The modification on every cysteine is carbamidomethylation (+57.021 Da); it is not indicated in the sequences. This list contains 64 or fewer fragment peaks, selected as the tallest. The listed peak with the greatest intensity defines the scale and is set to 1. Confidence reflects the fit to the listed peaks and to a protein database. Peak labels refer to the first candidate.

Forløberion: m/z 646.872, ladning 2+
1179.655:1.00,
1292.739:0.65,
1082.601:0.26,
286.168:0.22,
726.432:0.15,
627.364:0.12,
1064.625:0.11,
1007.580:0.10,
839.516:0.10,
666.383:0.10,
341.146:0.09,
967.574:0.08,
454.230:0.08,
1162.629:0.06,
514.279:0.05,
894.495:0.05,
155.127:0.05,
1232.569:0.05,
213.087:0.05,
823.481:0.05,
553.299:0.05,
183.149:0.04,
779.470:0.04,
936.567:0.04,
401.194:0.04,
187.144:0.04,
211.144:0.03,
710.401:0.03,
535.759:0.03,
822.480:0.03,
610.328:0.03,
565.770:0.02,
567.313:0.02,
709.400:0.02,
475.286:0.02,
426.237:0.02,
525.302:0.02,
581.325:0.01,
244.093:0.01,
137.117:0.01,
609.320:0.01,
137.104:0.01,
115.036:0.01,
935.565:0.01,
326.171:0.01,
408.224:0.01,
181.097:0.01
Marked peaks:
y10 1179.655
p 1292.739
y9 1082.601
y2 286.168
y6 726.432
y5 627.364
b9 1007.580
y7 839.516
b6 666.383
internal PDQ 341.146
y8 967.574
b4 454.230
y10-NH3 1162.629
y4 514.279
y1 155.127
internal PD 213.087
internal PDQLV 553.299
a2 183.149
b7 779.470
y3 401.194
b2 211.144
b5 567.313
y6-NH3 709.400
y8-H2O 2+ 475.286
a4 426.237
y10-H2O 2+ 581.325
internal DQ 244.093
y1-H2O 137.117
b3 326.171
Interpretation: IPDQLVILDMK(+8.01)
Probability correct: 0.99
Also possible: none found
Bonds covered: 10 of 10 | Neutral mass: 1291.729 Da | Order not fixed by the main ion series: none

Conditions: Species sampled: Homo sapiens. Conditions of this sample: strain: Jurkat T cells with heavy-labelled Raji B cells; material: PD-1-OST affinity-purified complexes from cell lysate; extract: Strep-Tactin affinity purification. Digested with trypsin. Run on Orbitrap Fusion Lumos. Where isotope peaks gave a fragment's charge, it was converted to its singly charged m/z.